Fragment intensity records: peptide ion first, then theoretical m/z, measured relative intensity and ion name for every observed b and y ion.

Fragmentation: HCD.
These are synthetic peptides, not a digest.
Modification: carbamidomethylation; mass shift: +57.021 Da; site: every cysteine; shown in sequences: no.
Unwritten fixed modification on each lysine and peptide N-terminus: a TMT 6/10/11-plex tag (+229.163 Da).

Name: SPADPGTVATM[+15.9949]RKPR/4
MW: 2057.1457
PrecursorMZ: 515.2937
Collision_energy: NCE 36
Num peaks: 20
175.119 5 y1
272.172 3 y2
317.202 19 b1
401.911 2 y8+++
414.255 3 b2
435.594 2 y9+++
485.292 22 b3
486.952 62 y11+++
517.311 2 y6++
525.294 1 y12+++
552.829 7 y7++
581.324 4 y14+++
600.319 100 b4
602.363 7 y8++
652.887 7 y9++
681.398 14 y10++
729.924 13 y11++
754.393 5 b6
787.438 2 y12++
855.441 2 b7

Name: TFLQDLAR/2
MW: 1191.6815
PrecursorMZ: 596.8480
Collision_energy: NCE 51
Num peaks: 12
175.119 100 y1
246.156 13 y2
331.218 48 b1
359.240 45 y3
474.267 5 y4
478.286 69 b2
591.370 28 b3
602.326 2 y5
715.410 3 y6
719.429 7 b4
834.456 19 b5
862.478 2 y7

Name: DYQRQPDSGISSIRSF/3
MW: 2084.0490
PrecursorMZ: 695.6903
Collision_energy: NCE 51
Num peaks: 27
166.086 19 y1
205.113 2 y3++
253.118 9 y2
345.197 100 b1
396.714 13 b4++
405.229 5 y7++
409.219 7 y3
460.743 4 b5++
508.260 40 b2
509.269 10 b6++
522.303 3 y4
566.783 19 b7++
609.336 6 y5
610.299 5 b8++
636.319 26 b3
638.810 12 b9++
696.367 7 y6
725.376 2 y13++
792.420 6 b4
809.452 2 y7
866.473 2 y8
953.505 6 y9
1017.531 2 b6
1068.532 2 y10
1132.558 1 b7
1165.585 2 y11
1276.612 1 b9

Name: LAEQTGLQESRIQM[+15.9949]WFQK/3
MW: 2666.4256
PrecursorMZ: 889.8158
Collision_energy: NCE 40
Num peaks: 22
343.254 100 b1
376.276 87 y1
414.291 52 b2
504.334 43 y2
543.334 65 b3
651.403 43 y3
671.393 40 b4
721.894 11 b11++
734.900 3 y9++
772.440 22 b5
778.436 5 b12++
829.462 55 b6
837.482 28 y4
842.465 7 b13++
942.546 33 b7
984.517 3 y5
1070.604 22 b8
1127.578 5 y16++
1146.586 3 b17++
1199.647 12 b9
1225.660 45 y7
1286.679 7 b10

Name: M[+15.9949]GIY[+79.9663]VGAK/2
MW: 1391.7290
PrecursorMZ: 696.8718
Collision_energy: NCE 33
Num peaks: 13
376.276 77 y1
377.206 76 b1
434.227 22 b2
447.313 28 y2
504.334 80 y3
547.311 30 b3
603.403 46 y4
790.341 11 b4
846.432 41 y5
889.409 11 b5
946.431 6 b6
959.516 20 y6
1016.538 100 y7

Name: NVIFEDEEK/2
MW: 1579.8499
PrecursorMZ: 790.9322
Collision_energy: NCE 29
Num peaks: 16
344.213 55 b1
376.276 55 y1
443.282 100 b2
505.318 36 y2
556.366 91 b3
634.361 91 y3
703.434 27 b4
749.388 36 y4
832.477 36 b5
878.430 27 y5
947.504 73 b6
1025.499 73 y6
1076.546 18 b7
1138.583 64 y7
1205.589 27 b8
1237.651 27 y8

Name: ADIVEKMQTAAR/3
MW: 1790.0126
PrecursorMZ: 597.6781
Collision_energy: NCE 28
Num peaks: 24
175.119 76 y1
246.156 6 y2
301.207 20 b1
317.193 6 y3
416.234 85 b2
418.241 7 y4
517.803 45 y7++
529.318 33 b3
546.299 15 y5
557.847 55 b6++
582.324 20 y8++
623.367 48 b7++
628.387 26 b4
631.858 20 y9++
677.340 14 y6
687.397 61 b8++
688.400 100 y10++
737.921 45 b9++
745.914 35 y11++
757.429 29 b5
773.439 72 b10++
808.958 92 b11++
1034.598 7 y7
1163.640 8 y8

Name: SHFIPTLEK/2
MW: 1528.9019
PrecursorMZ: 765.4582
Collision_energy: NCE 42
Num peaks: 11
317.202 48 b1
376.276 53 y1
454.261 88 b2
505.318 26 y2
601.330 100 b3
618.402 17 y3
714.414 31 b4
719.450 11 y4
816.503 90 y5
929.587 12 y6
1076.655 4 y7